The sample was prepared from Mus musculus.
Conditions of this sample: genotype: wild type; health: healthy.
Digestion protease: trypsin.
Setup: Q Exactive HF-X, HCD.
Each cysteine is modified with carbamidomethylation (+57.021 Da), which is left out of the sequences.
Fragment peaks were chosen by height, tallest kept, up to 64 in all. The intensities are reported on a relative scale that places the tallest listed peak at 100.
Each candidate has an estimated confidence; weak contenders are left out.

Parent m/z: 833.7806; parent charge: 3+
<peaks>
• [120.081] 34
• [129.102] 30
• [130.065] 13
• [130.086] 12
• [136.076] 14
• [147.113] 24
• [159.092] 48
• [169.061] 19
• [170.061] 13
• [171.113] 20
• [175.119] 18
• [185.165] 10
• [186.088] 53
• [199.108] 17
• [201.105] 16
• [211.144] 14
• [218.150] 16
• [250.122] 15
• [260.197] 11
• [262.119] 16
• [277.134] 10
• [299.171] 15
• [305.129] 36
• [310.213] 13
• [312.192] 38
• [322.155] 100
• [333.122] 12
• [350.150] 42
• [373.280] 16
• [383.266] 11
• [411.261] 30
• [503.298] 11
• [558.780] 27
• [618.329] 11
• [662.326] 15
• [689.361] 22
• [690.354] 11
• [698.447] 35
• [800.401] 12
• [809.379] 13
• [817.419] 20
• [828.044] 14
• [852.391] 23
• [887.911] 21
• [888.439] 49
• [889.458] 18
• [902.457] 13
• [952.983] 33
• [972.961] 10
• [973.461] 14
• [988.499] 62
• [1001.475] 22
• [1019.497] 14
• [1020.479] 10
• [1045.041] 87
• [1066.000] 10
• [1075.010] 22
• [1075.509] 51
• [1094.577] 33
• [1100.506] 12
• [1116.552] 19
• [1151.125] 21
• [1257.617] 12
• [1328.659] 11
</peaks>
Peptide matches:
#1 TPLVLATQMCRPTICQLLIDR, 90%
Mods: only the fixed ones | Chemical formula: C107H187N31O31S3 | Theoretical neutral mass: 2498.3171 Da | Precursor error: +1.1 ppm | Backbone bonds with an ion: 7 of 20 | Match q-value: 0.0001 | Species: Mus musculus | Neutral mass: 2498.320 Da | Order not fixed by the main ion series: T1-P2, Q8-D20
Peaks accounted for: 171.113: a2; 175.119: y1; 199.108: b2; 310.213: int PLV; 312.192: b3; 383.266: a4; 411.261: b4; 902.457: y14++; 952.983: y15++; 988.499: y16++; 1045.041: y17++; 1094.577: y18++; 1151.125: y19++
Likely co-fragmented peptide: GQLSDDEKFLFVDKNFMNSPMAQADWVAK (4+), giving 147.113: y1; 186.088: b2; 218.150: y2; 299.171: b3; 503.298: y4; 618.329: y5; 689.361: y6; 817.419: y7; 1019.497: y9; 1116.552: y10